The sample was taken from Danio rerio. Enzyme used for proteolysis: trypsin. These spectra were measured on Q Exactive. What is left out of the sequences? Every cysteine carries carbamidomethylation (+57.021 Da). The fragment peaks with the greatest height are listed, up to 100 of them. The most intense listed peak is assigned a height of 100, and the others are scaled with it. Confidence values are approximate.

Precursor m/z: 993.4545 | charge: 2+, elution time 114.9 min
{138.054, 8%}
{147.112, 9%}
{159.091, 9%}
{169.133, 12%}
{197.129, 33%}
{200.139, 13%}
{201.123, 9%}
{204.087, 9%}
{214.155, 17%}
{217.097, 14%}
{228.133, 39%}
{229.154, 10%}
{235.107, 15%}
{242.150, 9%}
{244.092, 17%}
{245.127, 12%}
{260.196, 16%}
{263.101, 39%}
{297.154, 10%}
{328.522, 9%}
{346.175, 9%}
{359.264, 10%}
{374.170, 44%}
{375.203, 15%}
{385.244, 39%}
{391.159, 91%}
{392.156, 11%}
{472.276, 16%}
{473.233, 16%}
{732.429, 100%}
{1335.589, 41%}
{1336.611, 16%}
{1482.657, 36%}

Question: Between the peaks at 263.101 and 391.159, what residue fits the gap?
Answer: The match is glutamine (Q): gap 128.058, residue mass 128.059.

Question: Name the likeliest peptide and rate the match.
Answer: {"FDQLFDDEEDPFEVLK": 0.99}

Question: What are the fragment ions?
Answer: {"147.112": "y1", "260.196": "y2", "359.264": "y3", "732.429": "y6", "1335.589": "y11", "1482.657": "y12", "263.101": "b2", "391.159": "b3", "235.107": "a2", "214.155": "internal QL-28", "242.150": "internal QL", "244.092": "internal DQ", "245.127": "internal PF", "374.170": "internal PFE"}

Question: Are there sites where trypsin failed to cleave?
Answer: There are none.